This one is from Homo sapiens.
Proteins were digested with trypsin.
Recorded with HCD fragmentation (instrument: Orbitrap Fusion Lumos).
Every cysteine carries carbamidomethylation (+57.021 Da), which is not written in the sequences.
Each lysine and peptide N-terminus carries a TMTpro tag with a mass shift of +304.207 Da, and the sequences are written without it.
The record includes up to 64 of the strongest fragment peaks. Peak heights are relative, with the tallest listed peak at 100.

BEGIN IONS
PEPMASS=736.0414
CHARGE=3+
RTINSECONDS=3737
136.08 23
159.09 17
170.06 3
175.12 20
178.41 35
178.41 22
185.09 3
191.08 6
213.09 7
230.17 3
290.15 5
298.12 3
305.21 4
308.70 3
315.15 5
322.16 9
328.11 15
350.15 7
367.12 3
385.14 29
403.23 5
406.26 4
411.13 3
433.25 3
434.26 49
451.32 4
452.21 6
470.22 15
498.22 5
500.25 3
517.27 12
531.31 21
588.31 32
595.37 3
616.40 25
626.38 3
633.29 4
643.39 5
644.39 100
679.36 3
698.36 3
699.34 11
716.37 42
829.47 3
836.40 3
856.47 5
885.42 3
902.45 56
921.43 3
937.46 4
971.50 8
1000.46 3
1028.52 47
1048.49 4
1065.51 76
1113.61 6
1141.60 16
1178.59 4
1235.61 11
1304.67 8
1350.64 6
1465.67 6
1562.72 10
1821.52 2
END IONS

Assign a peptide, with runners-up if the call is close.
EPIPDDGIYWQANLDR (99%)

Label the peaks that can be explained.
* 136.08 = imm(Y)
* 159.09 = imm(W)
* 175.12 = y1
* 185.09 = int PD-CO
* 213.09 = int PD
* 290.15 = y2
* 305.21 = tag ion
* 315.15 = int WQ
* 322.16 = int YW-CO
* 328.11 = int PDD
* 350.15 = int YW
* 385.14 = int PDDG
* 403.23 = y3
* 406.26 = a1
* 434.26 = b1
* 498.22 = int PDDGI
* 500.25 = y4-NH3
* 517.27 = y4
* 531.31 = b2
* 588.31 = y5
* 616.40 = a3
* 626.38 = b3-H2O
* 644.39 = b3
* 698.36 = y6-H2O
* 699.34 = y6-NH3
* 716.37 = y6
* 856.47 = b5
* 885.42 = y7-NH3
* 902.45 = y7
* 971.50 = b6
* 1028.52 = b7
* 1048.49 = y8-NH3
* 1065.51 = y8
* 1113.61 = a8
* 1141.60 = b8
* 1178.59 = y9
* 1235.61 = y10
* 1304.67 = b9
* 1350.64 = y11
* 1465.67 = y12
* 1562.72 = y13

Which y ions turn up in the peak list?
y1, y2, y3, y4, y5, y6, y7, y8, y9, y10, y11, y12 and y13.

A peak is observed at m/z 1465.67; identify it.
It is y12 at m/z 1465.67: the last 12 residues (DDGIYWQANLDR), charge 1+.